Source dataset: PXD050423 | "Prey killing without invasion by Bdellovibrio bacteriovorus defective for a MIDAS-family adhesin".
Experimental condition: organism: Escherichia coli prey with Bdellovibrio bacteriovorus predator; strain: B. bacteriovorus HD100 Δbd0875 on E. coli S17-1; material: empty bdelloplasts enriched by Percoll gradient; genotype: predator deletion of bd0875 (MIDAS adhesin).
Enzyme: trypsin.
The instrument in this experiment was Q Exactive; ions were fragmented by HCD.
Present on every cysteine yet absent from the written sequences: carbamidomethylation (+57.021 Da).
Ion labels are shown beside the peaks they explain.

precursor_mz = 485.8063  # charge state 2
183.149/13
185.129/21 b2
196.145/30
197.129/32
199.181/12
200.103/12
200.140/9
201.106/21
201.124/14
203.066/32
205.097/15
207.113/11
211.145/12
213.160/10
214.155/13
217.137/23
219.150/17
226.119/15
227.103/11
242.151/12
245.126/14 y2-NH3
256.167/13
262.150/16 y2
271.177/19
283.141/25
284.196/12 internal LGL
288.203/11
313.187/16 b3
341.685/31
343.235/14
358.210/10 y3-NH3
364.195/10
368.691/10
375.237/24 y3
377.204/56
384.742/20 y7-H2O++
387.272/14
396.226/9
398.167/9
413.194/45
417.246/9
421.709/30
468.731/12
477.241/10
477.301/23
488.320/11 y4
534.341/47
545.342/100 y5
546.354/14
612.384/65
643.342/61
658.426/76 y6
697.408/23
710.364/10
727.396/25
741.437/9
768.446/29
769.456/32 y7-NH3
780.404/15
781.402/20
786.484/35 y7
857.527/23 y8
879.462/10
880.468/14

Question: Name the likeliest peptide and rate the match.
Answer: LAQLGLLSR
Match confidence: 99%